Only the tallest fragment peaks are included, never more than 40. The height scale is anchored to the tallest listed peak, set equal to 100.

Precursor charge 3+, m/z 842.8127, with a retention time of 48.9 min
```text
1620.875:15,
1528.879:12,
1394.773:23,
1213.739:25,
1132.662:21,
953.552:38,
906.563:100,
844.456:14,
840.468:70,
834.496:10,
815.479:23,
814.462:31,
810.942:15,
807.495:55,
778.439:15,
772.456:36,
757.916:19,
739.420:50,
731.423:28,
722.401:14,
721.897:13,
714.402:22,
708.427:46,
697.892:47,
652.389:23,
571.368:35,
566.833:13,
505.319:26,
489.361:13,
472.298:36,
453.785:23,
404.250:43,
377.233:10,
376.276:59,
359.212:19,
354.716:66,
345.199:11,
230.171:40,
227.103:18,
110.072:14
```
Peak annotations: {"y1": 376.276, "y2": 505.319, "y3": 652.389, "y4": 739.420, "y5": 840.468, "y6": 953.552, "y11": 1394.773, "y11++": 697.892, "y13": 1620.875, "y13++": 810.942, "b3": 571.368, "b4": 708.427, "b4++": 354.716, "b5": 807.495, "b5++": 404.250, "b6": 906.563, "b6++": 453.785, "b8": 1132.662, "b8++": 566.833, "b12-H2O++": 721.897, "b13-H2O++": 778.439, "internal PE": 227.103, "imm(H)": 110.072, "cleaved tag": 230.171, "b12-H2O++ M+1": 722.401}
Proposed peptides: {"[TMT6plex]-IIDHVVPEPGSSLLTSFEK[TMT6plex]": "99%"}
Modified residues: a TMT 6/10/11-plex tag on the N-terminus and a TMT 6/10/11-plex tag on K19; Molecular formula: C110[13C]8H190N24[15N]2O34; Mass error: +0.6 ppm; Share of listed intensity explained: 74%; Backbone bonds with an ion: 11 of 18; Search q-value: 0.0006; Cleavage: one end was not made by the enzyme; Stretches of unproven order: I1-D3, P7-E8, P9-L13

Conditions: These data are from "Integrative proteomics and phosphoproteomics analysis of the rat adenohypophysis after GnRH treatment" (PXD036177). Organism: Rattus norvegicus. The digesting enzyme was trypsin. Fragmentation: HCD; instrument: Q Exactive HF.